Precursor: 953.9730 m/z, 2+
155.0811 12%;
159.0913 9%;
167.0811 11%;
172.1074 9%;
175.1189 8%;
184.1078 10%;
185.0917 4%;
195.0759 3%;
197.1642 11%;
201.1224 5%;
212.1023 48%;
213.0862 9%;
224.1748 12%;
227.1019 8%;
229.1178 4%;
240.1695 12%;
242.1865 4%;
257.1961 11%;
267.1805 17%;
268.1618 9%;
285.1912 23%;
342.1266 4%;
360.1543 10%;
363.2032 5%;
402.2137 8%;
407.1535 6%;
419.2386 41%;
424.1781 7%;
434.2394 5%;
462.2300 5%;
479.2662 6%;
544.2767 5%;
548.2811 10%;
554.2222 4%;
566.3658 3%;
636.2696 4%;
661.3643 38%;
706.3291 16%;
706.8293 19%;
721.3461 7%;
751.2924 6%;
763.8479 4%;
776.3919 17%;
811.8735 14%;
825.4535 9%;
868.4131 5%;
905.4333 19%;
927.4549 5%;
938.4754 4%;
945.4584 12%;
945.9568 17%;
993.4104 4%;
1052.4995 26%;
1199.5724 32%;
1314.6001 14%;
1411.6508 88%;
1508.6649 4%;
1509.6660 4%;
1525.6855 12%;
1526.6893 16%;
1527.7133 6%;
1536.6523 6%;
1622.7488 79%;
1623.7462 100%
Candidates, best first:
1. [Carbamyl]-KIPNPDFFEDLEPFR: 85%
2. K[Carbamyl]IPNPDFFEDLEPFR: 5%
Same sequence; the site is what is uncertain.
PTMs: carbamylation on the N-terminus | Elemental formula: C89H127N21O26 | Mass error: +2.8 ppm | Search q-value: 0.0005 | Protein match: Calnexin (Canx, P35565) | Protein positions: 402-416 | Taxon: Rattus norvegicus | Order not shown by the fragments: P13-F14
Identified fragments, assuming the first:
155.0811 12% [unassigned];
159.0913 9% [unassigned];
167.0811 11% [unassigned];
172.1074 9% [b1];
175.1189 8% [y1];
184.1078 10% [int(PN-CO)];
185.0917 4% [int(PD-CO)];
195.0759 3% [unassigned];
197.1642 11% [unassigned];
201.1224 5% [int(DL-CO)];
212.1023 48% [int(PN)];
213.0862 9% [int(PD)];
224.1748 12% [unassigned];
227.1019 8% [int(EP)];
229.1178 4% [int(DL)];
240.1695 12% [unassigned];
242.1865 4% [unassigned];
257.1961 11% [a2];
267.1805 17% [b2-H2O];
268.1618 9% [b2-NH3];
285.1912 23% [b2];
342.1266 4% [unassigned];
360.1543 10% [int(PDF)];
363.2032 5% [unassigned];
402.2137 8% [y3-NH3];
407.1535 6% [unassigned];
419.2386 41% [y3];
424.1781 7% [int(PNPD)];
434.2394 5% [unassigned];
462.2300 5% [unassigned];
479.2662 6% [b4-NH3];
544.2767 5% [unassigned];
548.2811 10% [y4];
554.2222 4% [unassigned];
566.3658 3% [unassigned];
636.2696 4% [unassigned];
661.3643 38% [y5];
706.3291 16% [y11(2+)];
706.8293 19% [y11(2+)+i];
721.3461 7% [unassigned];
751.2924 6% [int(PDFFED)];
763.8479 4% [unassigned];
776.3919 17% [y6];
811.8735 14% [y13(2+)];
825.4535 9% [unassigned];
868.4131 5% [y14(2+)];
905.4333 19% [y7];
927.4549 5% [unassigned];
938.4754 4% [unassigned];
945.4584 12% [p-NH3(2+)];
945.9568 17% [p-NH3(2+)+i];
993.4104 4% [unassigned];
1052.4995 26% [y8];
1199.5724 32% [y9];
1314.6001 14% [y10];
1411.6508 88% [y11];
1508.6649 4% [y12-NH3];
1509.6660 4% [y12-NH3+i];
1525.6855 12% [y12];
1526.6893 16% [y12+i];
1527.7133 6% [unassigned];
1536.6523 6% [unassigned];
1622.7488 79% [y13];
1623.7462 100% [y13+i]

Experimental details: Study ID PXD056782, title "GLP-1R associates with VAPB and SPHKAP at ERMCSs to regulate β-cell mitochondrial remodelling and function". The sample is from Rattus norvegicus. Sample conditions: material: beta cell line (insulinoma cells); extract: anti-FLAG co-immunoprecipitate, on-bead tryptic digest. Digestion was done with trypsin. Instrument: Q Exactive (fragmentation by HCD).